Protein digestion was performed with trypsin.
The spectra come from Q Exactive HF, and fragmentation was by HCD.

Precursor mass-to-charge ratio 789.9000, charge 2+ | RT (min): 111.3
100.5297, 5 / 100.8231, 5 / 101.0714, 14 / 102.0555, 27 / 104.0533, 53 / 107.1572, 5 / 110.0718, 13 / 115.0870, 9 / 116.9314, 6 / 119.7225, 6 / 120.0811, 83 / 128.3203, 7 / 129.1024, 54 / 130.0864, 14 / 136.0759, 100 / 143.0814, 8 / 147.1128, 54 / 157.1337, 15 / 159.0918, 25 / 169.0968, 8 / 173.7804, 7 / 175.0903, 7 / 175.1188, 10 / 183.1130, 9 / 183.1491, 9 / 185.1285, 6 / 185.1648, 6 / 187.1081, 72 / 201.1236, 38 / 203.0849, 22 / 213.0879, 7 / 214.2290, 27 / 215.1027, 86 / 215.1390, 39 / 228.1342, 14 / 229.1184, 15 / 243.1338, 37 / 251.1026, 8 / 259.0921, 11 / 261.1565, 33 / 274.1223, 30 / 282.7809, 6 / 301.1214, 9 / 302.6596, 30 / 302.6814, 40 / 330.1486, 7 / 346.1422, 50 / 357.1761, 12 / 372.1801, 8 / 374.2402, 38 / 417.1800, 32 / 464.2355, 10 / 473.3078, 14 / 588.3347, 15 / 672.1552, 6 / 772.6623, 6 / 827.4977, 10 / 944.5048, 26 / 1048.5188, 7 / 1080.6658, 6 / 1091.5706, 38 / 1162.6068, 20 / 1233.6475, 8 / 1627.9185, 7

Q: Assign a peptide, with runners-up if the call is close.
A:
1. DVMAAFDQIDVLNK (prob. 0.99)

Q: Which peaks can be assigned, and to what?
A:
147.1128	y1+
261.1565	y2+
374.2402	y3+
473.3078	y4+
588.3347	y5+
944.5048	y8+
1091.5706	y9+
1162.6068	y10+
1233.6475	y11+
215.1027	b2+
346.1422	b3+
417.1800	b4+
129.1024	y1-H2O+
130.0864	y1-NH3+
187.1081	a2+
115.0870	int. AA-CO
143.0814	int. AA
175.0903	int. MA-CO
201.1236	int. ID-CO
203.0849	int. MA
228.1342	int. LN
229.1184	int. ID
274.1223	int. MAA
357.1761	int. DQI
101.0714	imm(Q)
104.0533	imm(M)
120.0811	imm(F)

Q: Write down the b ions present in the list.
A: b2, b3 and b4.